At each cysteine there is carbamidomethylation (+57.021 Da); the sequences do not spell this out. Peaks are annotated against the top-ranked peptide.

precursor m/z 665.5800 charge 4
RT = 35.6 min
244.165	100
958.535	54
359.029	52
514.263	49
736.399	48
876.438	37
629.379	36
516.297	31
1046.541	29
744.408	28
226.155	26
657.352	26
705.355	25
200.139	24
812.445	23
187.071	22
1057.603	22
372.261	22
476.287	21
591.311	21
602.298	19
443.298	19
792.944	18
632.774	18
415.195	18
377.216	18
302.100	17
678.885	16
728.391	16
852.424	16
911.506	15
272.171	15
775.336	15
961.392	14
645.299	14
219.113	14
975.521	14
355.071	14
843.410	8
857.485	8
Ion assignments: y2 +PK at 244.165, y3 +K at 372.261, y4 +A at 443.298, y5 +W at 629.379, y6 +D at 744.408, y7 +L at 857.485, y8 +T at 958.535, y9 +V at 1057.603, y12(2+) +GNK at 678.885, y13(2+) +D at 736.399, y14(2+) +I at 792.944, b5 at 514.263, b6 +M at 645.299, y2-H2O at 226.155, int GE at 187.071, int AK at 200.139, int EDG at 302.100, int LDW at 415.195
Interpretation: (carb)-AAKEAMEDGEIDGNKVTLDWAKPK, probability 99%
Molecular formula: C114H183N31O40S | Calculated monoisotopic mass: 2658.2959 Da | Precursor mass error: -1.9 ppm | Explained intensity: 54% | Bonds covered: 13 of 23 | Source protein: Nucleolin (NCL, P19338) | Location: 625-648 | Organism: Homo sapiens | Measured neutral mass: 2658.291 Da | Order taken from the database: A1-A5, E7-E10, G13-K15, P23-K24

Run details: Sampled organism(s): Homo sapiens. Sample details: material: lung tissue; clinical group: lung squamous cell carcinoma tumor; method: label-free LC-MS/MS, Q Exactive, basic reversed-phase fractionation; fraction: bRPLC fraction 02. The protease used was trypsin. Ion dissociation was performed by HCD.